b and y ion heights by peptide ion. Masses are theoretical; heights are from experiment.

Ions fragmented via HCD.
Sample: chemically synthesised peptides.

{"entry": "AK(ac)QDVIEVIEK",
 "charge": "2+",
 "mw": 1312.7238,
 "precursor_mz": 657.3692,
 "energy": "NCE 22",
 "Mz": [1167.626, 1072.589, 1038.583, 944.530, 925.499, 829.503, 826.430, 730.435, 697.388, 621.851, 617.350, 584.304, 536.798, 488.308, 485.235, 389.239, 370.208, 276.155, 242.150, 147.113],
 "rel": [3, 100, 6, 36, 8, 8, 5, 22, 6, 19, 13, 16, 5, 7, 7, 14, 16, 9, 82, 3],
 "annotation": ["b10", "y9", "b9", "y8", "b8", "y7", "b7", "y6", "b6", "y10^2+", "y5", "b5", "y9^2+", "y4", "b4", "y3", "b3", "y2", "b2", "y1"]}

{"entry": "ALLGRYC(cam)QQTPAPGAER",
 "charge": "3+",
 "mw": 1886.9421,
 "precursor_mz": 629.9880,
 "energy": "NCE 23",
 "Mz": [1191.594, 1090.546, 962.488, 852.418, 834.429, 798.410, 795.876, 697.363, 680.346, 607.783, 600.310, 596.301, 545.777, 529.273, 481.747, 399.709, 349.185, 298.213, 265.140, 185.128],
 "rel": [12, 2, 7, 29, 2, 13, 18, 100, 2, 1, 7, 58, 22, 19, 2, 7, 28, 1, 9, 13],
 "annotation": ["b10", "b9", "b8", "y15^2+", "b7", "y8", "y14^2+", "y7", "b12^2+", "y11^2+", "y6", "b10^2+", "b9^2+", "y5", "b8^2+", "y8^2+", "y7^2+", "b3", "y5^2+", "b2"]}

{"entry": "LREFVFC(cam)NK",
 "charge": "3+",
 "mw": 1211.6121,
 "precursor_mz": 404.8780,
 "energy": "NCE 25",
 "Mz": [792.440, 667.323, 645.372, 568.255, 550.271, 546.303, 421.186, 399.235, 334.165, 323.190, 284.631, 273.655, 270.192, 261.156, 147.113],
 "rel": [2, 6, 32, 100, 3, 98, 37, 15, 1, 1, 17, 3, 3, 18, 3],
 "annotation": ["b6", "y5", "b5", "y4", "y8^2+", "b4", "y3", "b3", "y5^2+", "b5^2+", "y4^2+", "b4^2+", "b2", "y2", "y1"]}

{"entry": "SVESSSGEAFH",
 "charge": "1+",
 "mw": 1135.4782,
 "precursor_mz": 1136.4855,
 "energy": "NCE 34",
 "Mz": [981.416, 950.385, 834.348, 821.342, 763.310, 734.310, 647.278, 634.268, 560.246, 503.225, 490.214, 403.182, 374.182, 316.150, 303.145, 187.108, 156.077],
 "rel": [1, 4, 5, 10, 7, 8, 13, 2, 16, 6, 3, 7, 33, 14, 51, 17, 100],
 "annotation": ["b10", "y9", "b9", "y8", "b8", "y7", "y6", "b7", "y5", "y4", "b5", "b4", "y3", "b3", "y2", "b2", "y1"]}

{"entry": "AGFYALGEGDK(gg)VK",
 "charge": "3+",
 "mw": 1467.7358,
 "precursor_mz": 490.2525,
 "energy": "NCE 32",
 "Mz": [1193.616, 1030.553, 959.516, 846.432, 789.410, 680.340, 660.367, 623.319, 603.346, 597.312, 515.780, 510.235, 488.319, 480.261, 439.198, 423.719, 395.209, 330.687, 302.177, 276.134, 246.181, 147.113, 129.066],
 "rel": [3, 17, 27, 100, 23, 2, 70, 1, 16, 4, 2, 17, 21, 9, 20, 3, 2, 2, 4, 16, 10, 8, 10],
 "annotation": ["y10", "y9", "y8", "y7", "y6", "b7", "y5", "b6", "y4", "y10^2+", "y9^2+", "b5", "y3", "y8^2+", "b4", "y7^2+", "y6^2+", "y5^2+", "y4^2+", "b3", "y2", "y1", "b2"]}

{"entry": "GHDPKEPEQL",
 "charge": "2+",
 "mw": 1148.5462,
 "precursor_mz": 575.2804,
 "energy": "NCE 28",
 "Mz": [1018.459, 955.473, 890.400, 840.446, 761.358, 743.393, 664.305, 615.298, 546.770, 535.262, 509.733, 486.256, 445.704, 381.182, 310.115, 260.160, 195.088, 132.102],
 "rel": [4, 33, 24, 100, 1, 4, 18, 5, 6, 4, 46, 32, 9, 2, 75, 13, 77, 3],
 "annotation": ["b9", "y8", "b8", "y7", "b7", "y6", "b6", "y5", "y9^2+", "b5", "b9^2+", "y4", "b8^2+", "b7^2+", "b3", "y2", "b2", "y1"]}

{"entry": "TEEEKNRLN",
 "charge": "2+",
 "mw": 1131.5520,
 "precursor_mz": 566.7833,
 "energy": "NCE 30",
 "Mz": [902.469, 887.422, 773.426, 644.384, 516.289, 500.757, 489.183, 451.738, 444.215, 402.246, 387.217, 360.140, 322.696, 246.145, 231.098, 133.061],
 "rel": [93, 9, 55, 53, 57, 52, 13, 72, 47, 11, 12, 32, 6, 7, 100, 22],
 "annotation": ["y7", "b7", "y6", "y5", "y4", "b8^2+", "b4", "y7^2+", "b7^2+", "y3", "y6^2+", "b3", "y5^2+", "y2", "b2", "y1"]}